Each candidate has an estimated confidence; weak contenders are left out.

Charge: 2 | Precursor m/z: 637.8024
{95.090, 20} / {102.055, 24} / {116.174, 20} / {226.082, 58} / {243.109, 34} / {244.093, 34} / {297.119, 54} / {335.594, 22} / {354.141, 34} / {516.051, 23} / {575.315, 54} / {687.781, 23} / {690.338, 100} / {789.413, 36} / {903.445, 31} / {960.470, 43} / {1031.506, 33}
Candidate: ENAGNVDSGNGLK
Posterior probability: 99%
Close rivals: none
Chemical formula: C50H83N17O22 | Precursor error: +0.3 ppm | Cleavages seen: 6 of 12 | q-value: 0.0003 | Observed mass: 1273.590 Da | Order not shown by the fragments: E1-N2, S8-K13
What each peak is: 575.315 y(6)+ | 690.338 y(7)+ | 789.413 y(8)+ | 903.445 y(9)+ | 960.470 y(10)+ | 1031.506 y(11)+ | 244.093 b(2)+ | 226.082 b(2)-H2O+ | 297.119 b(3)-H2O+ | 354.141 b(4)-H2O+ | 102.055 a(1)+ | 243.109 internal NAG

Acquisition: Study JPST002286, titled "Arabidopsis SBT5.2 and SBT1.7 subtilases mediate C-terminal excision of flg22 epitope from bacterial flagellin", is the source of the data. The sample: organism: Arabidopsis thaliana; strain: Columbia; material: native 2D gel piece of submerged culture medium; genotype: wild type; medium: B5 liquid medium with 1% sucrose; extract: in-gel Lys-C/trypsin digest. Enzymatic digestion was performed using trypsin. The instrument was Q Exactive, and the fragmentation method was HCD.